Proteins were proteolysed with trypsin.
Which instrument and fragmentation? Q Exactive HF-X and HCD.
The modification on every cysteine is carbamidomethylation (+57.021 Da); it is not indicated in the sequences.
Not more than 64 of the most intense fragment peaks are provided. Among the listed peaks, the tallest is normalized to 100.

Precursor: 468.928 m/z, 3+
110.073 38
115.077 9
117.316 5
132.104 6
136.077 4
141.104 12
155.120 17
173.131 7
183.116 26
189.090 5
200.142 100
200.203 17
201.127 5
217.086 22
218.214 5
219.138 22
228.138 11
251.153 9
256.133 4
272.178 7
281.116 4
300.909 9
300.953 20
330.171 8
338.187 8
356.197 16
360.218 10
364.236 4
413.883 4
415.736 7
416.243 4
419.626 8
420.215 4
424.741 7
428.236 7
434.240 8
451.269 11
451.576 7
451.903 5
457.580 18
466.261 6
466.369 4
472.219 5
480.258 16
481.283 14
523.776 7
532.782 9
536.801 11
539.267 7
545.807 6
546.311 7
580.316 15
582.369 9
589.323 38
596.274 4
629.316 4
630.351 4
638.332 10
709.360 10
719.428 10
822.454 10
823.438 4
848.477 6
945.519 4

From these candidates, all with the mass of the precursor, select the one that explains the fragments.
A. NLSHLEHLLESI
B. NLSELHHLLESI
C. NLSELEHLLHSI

C (NLSELEHLLHSI).

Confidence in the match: 0.99
Fragment annotation:
a2+ 200.142
H immonium 110.073
y10++ 589.323
y2+ 219.138
internal SE 217.086
y3+ 356.197
y10-H2O++ 580.316
y8++ 481.283
b2+ 228.138
y4-H2O+ 451.269
y9-H2O++ 536.801
y6++ 360.218
y6+ 719.428
internal HL 251.153
y5+ 582.369
y3-H2O+ 338.187
internal LSE 330.171
y9++ iso1 546.311
y7-H2O++ 415.736
y7++ 424.741
y1+ 132.104
y7+ 848.477
y9++ 545.807
internal SE-CO 189.090
y2-H2O+ 201.127